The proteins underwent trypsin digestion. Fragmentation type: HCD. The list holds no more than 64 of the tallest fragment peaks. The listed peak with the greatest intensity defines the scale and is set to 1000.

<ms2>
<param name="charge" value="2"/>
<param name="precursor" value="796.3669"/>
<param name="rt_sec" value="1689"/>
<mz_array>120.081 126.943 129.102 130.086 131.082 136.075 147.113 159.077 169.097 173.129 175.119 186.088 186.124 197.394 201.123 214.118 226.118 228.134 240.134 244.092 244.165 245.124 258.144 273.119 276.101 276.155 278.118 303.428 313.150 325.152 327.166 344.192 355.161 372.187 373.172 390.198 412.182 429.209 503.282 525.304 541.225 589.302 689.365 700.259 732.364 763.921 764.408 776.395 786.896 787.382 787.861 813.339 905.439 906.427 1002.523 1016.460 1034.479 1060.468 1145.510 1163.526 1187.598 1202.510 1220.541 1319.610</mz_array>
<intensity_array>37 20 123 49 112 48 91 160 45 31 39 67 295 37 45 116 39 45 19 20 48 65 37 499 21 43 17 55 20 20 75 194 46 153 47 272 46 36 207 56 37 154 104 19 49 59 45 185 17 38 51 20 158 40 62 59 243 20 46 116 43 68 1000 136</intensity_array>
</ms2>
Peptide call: SANVGEEESWINEK
Certainty: almost certain
Intensity explained: 78%
Cleavages seen: 12 of 13
Protein match: Spectrin alpha chain, non-erythrocytic 1 (Sptan1, A0A2B4S4N9)
Taxon: Stylophora pistillata
Cleavage: one end was not made by the enzyme
Order taken from the database: S1-A2
Peak annotations: 1220.541 (y10), 273.119 (b3), 186.124 (NV-CO internal), 390.198 (y3), 1034.479 (y8), 503.282 (y4), 344.192 (a4), 776.395 (y6), 159.077 (b2), 905.439 (y7), 372.187 (b4), 1319.610 (y11), 129.102 (y1-H2O), 214.118 (NV internal), 1163.526 (y9), 131.082 (a2), 689.365 (y5), 147.113 (y1), 186.088 (AN internal), 245.124 (a3), 1016.460 (y8-H2O), 130.086 (y1-NH3), 373.172 (y3-NH3), 355.161 (b4-NH3), 412.182 (b5-NH3), 1145.510 (y9-H2O), 228.134 (IN internal), 276.155 (y2), 258.144 (y2-H2O), 541.225 (b6-NH3), 429.209 (b5), 244.092 (NE internal)